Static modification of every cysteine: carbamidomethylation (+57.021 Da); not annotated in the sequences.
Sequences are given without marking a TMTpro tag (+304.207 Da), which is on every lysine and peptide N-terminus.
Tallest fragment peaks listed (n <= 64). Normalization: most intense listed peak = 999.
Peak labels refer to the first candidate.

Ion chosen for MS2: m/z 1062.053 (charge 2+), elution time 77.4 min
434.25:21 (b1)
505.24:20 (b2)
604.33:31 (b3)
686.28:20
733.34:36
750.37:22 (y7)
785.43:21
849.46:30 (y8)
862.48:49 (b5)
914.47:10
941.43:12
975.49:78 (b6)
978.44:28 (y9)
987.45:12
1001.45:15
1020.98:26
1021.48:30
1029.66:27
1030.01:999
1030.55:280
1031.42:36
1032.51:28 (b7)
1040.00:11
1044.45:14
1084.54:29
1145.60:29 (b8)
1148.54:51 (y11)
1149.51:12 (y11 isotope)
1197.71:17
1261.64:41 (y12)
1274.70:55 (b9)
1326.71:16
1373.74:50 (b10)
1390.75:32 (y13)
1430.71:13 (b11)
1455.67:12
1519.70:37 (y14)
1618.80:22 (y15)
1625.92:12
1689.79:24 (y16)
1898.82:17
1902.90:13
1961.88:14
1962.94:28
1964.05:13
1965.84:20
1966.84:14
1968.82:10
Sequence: EAVEELGLEVGM[Oxidation]QATAR
Probability correct: 99%
Modified residues: oxidation on M12
Chemical formula: C83[13C]7H152N22[15N]2O32S
Monoisotopic mass: 2122.0901 Da
Cleavages seen: 11 of 16
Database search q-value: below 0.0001
Order not fixed by the main ion series: M12-R17

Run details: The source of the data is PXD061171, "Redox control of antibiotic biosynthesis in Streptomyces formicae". Origin (species): Streptomyces formicae. The sample: material: whole-cell biomass; medium: SFM agar; time: 5 days growth. enzyme=trypsin. Recorded with CID fragmentation (instrument: Orbitrap Eclipse). Fragment tolerance: 0.5 m/z.